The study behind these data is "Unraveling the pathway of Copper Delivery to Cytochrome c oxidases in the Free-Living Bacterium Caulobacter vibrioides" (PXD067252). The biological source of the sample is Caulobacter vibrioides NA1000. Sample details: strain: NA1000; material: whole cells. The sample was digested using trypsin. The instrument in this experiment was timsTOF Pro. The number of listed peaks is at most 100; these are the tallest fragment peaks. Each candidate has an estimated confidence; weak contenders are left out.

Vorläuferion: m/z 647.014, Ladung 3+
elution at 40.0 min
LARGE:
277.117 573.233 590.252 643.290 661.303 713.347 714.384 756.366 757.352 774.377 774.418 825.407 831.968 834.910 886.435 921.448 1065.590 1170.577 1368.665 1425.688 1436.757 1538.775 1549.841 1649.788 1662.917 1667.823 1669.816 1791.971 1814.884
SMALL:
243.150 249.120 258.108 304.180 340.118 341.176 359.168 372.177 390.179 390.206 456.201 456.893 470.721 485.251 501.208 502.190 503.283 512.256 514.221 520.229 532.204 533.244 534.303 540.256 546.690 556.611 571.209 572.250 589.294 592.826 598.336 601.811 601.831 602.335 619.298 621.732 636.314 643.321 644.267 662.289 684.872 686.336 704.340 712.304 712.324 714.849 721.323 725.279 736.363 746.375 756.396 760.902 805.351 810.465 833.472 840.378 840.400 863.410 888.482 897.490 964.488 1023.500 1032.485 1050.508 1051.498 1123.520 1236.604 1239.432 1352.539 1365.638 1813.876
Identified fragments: 249.120 a_2+ | 277.117 b_2+ | 390.206 b_3+ | 503.283 b_4+ | 592.826 y_12-H2O++ | 601.831 y_12++ | 602.335 y_12++ isotope | 810.465 y_8+ | 831.968 y_16++ | 1065.590 y_11+ | 1436.757 b_13+ | 1549.841 y_15+ | 1662.917 y_16+ | 1791.971 y_17+
Peptide call: FELLYAHPSAPPLGLGEK
Match confidence: strong
PTMs: none | Chemical formula: C92H139N21O25 | Calculated mass: 1938.0251 Da | Matched intensity: 17% | Bond coverage: 8 of 17 | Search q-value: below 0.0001 | Precursor neutral mass: 1938.020 Da
Likely interfering peptide: QGFADAALFEIGPTFHGDKPADQR, charge 4, m/z 647.82; its peaks: 590.252 b_6+ | 714.384 y_6+ | 774.377 b_8+ | 886.435 y_8+ | 921.448 b_9+ | 1023.500 y_9+ | 1368.665 y_12+ | 1425.688 y_13+ | 1538.775 y_14+ | 1667.823 y_15+ | 1814.884 y_16+